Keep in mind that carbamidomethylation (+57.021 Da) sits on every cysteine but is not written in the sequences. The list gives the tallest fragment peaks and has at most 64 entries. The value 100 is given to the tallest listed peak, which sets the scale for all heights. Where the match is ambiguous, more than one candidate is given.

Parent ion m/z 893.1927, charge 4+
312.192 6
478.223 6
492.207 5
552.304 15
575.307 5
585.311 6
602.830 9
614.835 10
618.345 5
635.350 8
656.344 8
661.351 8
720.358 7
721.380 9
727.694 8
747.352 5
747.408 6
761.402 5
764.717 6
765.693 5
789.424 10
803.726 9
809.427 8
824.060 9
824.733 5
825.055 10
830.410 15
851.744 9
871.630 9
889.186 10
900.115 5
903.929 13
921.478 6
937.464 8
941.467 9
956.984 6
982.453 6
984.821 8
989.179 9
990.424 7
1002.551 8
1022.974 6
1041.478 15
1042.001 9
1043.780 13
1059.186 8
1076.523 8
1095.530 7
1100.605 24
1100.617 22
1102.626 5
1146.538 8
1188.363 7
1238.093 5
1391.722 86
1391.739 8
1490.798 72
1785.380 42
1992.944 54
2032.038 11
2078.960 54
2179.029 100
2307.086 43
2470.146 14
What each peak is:
721.380  y13 2+
830.410  y15 2+
903.929  y16 2+
1992.944  y18
2179.029  y20
2307.086  y21
2470.146  y22
824.060  y22 3+
720.358  b6
1100.605  b10
1391.739  b12
1490.798  b13
789.424  b14 2+
661.351  b18 3+
809.427  b15-NH3 2+
1785.380  prec 2+
Candidate peptides:
#1 DKHPELPLAVYQVSGEFAM[Oxidation]LWHGAQAGAFDLR 90%
Formula: C163H241N43O46S | Calculated mass: 3568.7562 Da | Error: -4.0 ppm | Intensity explained: 46% | Bonds covered: 10 of 31 | Taxon: Mus musculus | Neutral mass: 3568.742 Da | Residues the ladder does not order: D1-L6, P7-V10, G15-E16, L20-R32

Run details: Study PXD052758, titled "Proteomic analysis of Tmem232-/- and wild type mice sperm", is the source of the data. The biological source of the sample is Mus musculus. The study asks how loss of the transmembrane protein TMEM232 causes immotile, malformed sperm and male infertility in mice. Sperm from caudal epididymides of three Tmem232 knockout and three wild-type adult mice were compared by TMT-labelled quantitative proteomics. The protease used was trypsin. The instrument in this experiment was timsTOF Pro. Processing: isotope clusters collapsed and converted to charge 1; other peaks left as measured.